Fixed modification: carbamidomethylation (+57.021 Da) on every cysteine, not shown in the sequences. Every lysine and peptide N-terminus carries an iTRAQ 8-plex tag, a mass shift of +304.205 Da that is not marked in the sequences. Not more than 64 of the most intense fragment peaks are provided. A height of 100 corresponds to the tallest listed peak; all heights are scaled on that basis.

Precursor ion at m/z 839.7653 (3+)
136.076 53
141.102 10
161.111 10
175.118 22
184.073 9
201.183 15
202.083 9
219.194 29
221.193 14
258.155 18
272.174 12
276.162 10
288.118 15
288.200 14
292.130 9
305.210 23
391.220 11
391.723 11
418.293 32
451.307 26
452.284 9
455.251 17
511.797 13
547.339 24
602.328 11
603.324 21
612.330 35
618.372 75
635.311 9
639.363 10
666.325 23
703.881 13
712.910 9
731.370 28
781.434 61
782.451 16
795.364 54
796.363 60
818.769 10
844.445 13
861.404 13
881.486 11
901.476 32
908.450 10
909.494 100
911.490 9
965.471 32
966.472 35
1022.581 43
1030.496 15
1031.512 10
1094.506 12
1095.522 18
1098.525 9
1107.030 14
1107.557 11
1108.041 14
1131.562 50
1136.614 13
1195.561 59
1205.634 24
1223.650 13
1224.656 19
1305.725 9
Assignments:
- 175.118: y(1) +R
- 276.162: y(2) +T
- 666.325: y(6)
- 795.364: y(7) +E
- 908.450: y(8) +I
- 965.471: y(9) +G
- 1094.506: y(10) +E
- 1195.561: y(11) +T
- 418.293: b(1) +L
- 547.339: b(2) +E
- 618.372: b(3) +A
- 781.434: b(4) +Y
- 909.494: b(5) +Q
- 1022.581: b(6) +L
- 1136.614: b(7) +N
- 1223.650: b(8) +S
- 258.155: y(2)-H2O
- 844.445: y(8)-CH4SO
- 1131.562: y(11)-CH4SO
- 1205.634: b(8)-H2O
- 202.083: int. NS
- 288.118: int. TEG
- 292.130: int. YQ
- 136.076: imm. Y
- 305.210: intact tag
- 966.472: y(9) isotope
- 1224.656: b(8) isotope
Match: LEAYQLNSVTEGIEAM[Oxidation]ATTR (99%)
Modified residues: oxidation on M16; Chemical formula: C100[13C]7H177N28[15N]O38S; Precursor error: +0.2 ppm; Backbone bonds with an ion: 16 of 19; Order not fixed by the main ion series: A15-T18

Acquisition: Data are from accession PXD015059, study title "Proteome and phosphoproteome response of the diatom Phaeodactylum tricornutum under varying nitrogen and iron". Species of origin: Phaeodactylum tricornutum. Experimental condition: material: cells. The digestion used trypsin. Measured on LTQ Orbitrap Velos.